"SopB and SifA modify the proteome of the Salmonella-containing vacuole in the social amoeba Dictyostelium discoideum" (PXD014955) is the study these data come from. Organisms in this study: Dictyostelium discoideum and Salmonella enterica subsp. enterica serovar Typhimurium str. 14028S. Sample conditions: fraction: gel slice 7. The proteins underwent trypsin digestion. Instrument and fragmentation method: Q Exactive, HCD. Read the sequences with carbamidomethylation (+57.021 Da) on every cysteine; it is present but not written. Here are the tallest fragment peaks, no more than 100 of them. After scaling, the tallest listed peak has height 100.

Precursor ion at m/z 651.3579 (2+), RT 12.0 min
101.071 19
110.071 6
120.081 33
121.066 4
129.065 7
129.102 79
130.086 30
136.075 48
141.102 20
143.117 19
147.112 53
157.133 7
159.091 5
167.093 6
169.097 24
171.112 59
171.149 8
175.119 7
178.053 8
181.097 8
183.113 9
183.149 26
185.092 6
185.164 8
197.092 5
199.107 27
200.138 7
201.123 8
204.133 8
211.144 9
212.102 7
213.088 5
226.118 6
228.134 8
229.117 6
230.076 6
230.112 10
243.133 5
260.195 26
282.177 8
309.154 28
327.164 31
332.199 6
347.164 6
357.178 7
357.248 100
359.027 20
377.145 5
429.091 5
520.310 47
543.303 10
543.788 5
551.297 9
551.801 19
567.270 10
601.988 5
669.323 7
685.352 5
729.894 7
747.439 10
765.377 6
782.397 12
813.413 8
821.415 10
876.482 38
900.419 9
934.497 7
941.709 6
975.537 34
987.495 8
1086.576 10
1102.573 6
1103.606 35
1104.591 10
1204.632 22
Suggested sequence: PTQVENIYPIK (firm, 99%)
Modified residues: none
Molecular formula: C60H96N14O18
Monoisotopic mass: 1300.7027 Da
Precursor error: -1.1 ppm
Cleavages seen: 9 of 10
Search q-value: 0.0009
From protein: Elongation factor Ts, mitochondrial (tsfm, Q54LV3)
Measured neutral mass: 1300.701 Da
Peptide ends: one end was not made by the enzyme
Peak annotations: imm(Q) = 101.071 | y1-H2O = 129.102 | y1-NH3 = 130.086 | imm(Y) = 136.075 | y1 = 147.112 | a2 = 171.112 | b2-H2O = 181.097 | PI-CO internal = 183.149 | b2 = 199.107 | QV-CO internal = 200.138 | VE-CO internal = 201.123 | PI internal = 211.144 | TQ-H2O internal = 212.102 | QV internal = 228.134 | VE internal = 229.117 | TQ internal = 230.112 | y2 = 260.195 | b3-H2O = 309.154 | b3 = 327.164 | QVE internal = 357.178 | y3 = 357.248 | y4 = 520.310 | y9-H2O²⁺ = 543.303 | y9-NH3²⁺ = 543.788 | b6 = 669.323 | y6 = 747.439 | b7-NH3 = 765.377 | b7 = 782.397 | y7 = 876.482 | y8 = 975.537 | y9-NH3 = 1086.576 | y9 = 1103.606